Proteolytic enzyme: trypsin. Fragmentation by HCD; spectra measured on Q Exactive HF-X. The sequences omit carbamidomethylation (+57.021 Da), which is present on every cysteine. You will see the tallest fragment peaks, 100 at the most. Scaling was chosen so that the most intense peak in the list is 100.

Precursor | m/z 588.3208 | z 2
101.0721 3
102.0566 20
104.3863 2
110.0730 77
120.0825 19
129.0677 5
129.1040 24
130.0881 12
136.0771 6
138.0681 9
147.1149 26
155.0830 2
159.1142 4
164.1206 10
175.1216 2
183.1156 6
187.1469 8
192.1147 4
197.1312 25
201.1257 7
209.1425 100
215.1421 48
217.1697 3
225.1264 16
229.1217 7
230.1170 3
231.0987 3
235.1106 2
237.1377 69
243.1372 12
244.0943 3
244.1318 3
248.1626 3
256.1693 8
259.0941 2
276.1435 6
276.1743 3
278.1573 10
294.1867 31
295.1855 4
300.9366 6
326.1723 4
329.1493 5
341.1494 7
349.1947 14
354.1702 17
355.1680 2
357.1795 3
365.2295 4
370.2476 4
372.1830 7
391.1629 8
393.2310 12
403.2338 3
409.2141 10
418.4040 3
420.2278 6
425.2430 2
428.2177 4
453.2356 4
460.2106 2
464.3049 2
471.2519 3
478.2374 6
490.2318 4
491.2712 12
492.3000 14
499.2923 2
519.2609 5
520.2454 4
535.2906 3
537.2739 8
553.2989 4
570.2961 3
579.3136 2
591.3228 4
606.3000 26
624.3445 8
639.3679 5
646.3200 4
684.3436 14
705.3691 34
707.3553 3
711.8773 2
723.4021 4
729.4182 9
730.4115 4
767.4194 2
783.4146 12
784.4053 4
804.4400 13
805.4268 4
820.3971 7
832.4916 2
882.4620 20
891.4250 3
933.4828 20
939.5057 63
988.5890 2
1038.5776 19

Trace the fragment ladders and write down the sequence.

The neutral mass is 1174.627 Da for the 2+ precursor at m/z 588.3208.

y series (read from the C-terminus; start 19.018, water plus a proton):
y1 147.1149: +128.0971 = K
y2 294.1867: +147.0718 = F
y3 409.2141: +115.0274 = D
y4 537.2739: +128.0598 = Q
y5 684.3436: +147.0697 = F
y6 783.4146: +99.0710 = V
y 939.5057: +156.0911 = a gap (could be R, or G + V, in either order)
y 1038.5776: +99.0719 = V
Final y -> MH+: 137.06 = H

With a proton (1.007) as the starting point, the b ladder from the N-terminus reads:
b2 237.1377: +236.1304 = a gap (could be H + V, in either order)
b 393.2310: +156.0933 = a gap (could be R, or G + V, in either order)
b 492.3000: +99.0690 = V
b 639.3679: +147.0679 = F
b 882.4620: +243.0941 = a gap (could be D + Q, or E + N, or G + W, in either order)
Last b -> MH+ - H2O (whole peptide): 275.16 = a gap (could be F + K, in either order)

The steps fix HV(156.0933 Da)VFQDFK, where a mass stands for residues that they leave open.

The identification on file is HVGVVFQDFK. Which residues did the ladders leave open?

156.0933 Da is GV, whose residues add up to 156.090.
The peptide's calculated mass is 1174.613 Da.

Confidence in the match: firm
Peak identities: a2 209.1425, Imm-H 110.0730, b2 237.1377, y8 939.5057, y2 294.1867, y1 147.1149, y1-H2O 129.1040, b8 882.4620, Imm-F 120.0825, y9 1038.5776, y5 684.3436, b5 492.3000, y6 783.4146, b4 393.2310, y1-NH3 130.0881, y3 409.2141, y4 537.2739, int. VGV 256.1693, b6 639.3679, y4-H2O 519.2609, y4-NH3 520.2454, y2-H2O 276.1743, Imm-Q 101.0721, int. QD 244.0943, precursor-H2O(2+) 579.3136, a5 464.3049
Further peaks fit a co-eluting peptide: EIEVVDAAAMK/2 at m/z 588.31, with b2 243.1372, y2 278.1573, y3 349.1947, b3 372.1830, b4 471.2519, y5 491.2712, y6 606.3000, y7 705.3691, y8 804.4400, y9 933.4828